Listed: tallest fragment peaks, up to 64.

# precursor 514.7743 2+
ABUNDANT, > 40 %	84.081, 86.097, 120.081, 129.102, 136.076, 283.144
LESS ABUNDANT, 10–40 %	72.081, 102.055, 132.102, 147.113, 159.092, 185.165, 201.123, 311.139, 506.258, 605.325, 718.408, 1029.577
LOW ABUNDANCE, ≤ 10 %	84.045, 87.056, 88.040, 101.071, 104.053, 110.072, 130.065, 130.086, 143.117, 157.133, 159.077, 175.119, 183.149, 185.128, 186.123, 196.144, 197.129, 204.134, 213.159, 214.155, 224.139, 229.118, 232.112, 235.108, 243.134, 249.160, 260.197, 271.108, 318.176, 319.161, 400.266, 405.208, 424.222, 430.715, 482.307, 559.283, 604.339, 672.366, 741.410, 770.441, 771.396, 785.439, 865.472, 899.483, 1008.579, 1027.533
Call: YFLVTSNGK, 0.99
PTMs: none
Calculated mass: 1027.5338 Da
Precursor mass error: +0.2 ppm
Matched intensity: 69%
Bond coverage: 8 of 8
Species: Nematostella vectensis
Measured neutral mass: 1027.534 Da
Residues whose order the peaks leave open: none
Fragment ions: 72.081 -> V immonium, 84.081 -> K-NH3 immonium, 86.097 -> L/I immonium, 87.056 -> N immonium, 120.081 -> F immonium, 129.102 -> y1-H2O, 130.086 -> y1-NH3, 136.076 -> Y immonium, 147.113 -> y1, 185.165 -> internal LV-CO, 186.123 -> y2-H2O, 201.123 -> internal VT, 204.134 -> y2, 213.159 -> internal LV, 283.144 -> a2, 311.139 -> b2, 318.176 -> y3, 405.208 -> y4, 424.222 -> b3, 506.258 -> y5, 605.325 -> y6, 718.408 -> y7, 865.472 -> y8

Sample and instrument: Biological source: Nematostella vectensis. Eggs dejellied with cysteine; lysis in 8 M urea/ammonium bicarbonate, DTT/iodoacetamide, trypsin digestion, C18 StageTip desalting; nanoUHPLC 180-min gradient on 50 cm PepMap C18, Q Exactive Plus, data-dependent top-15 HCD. Proteins were digested with trypsin. Where isotope peaks gave a fragment's charge, it was converted to its singly charged m/z.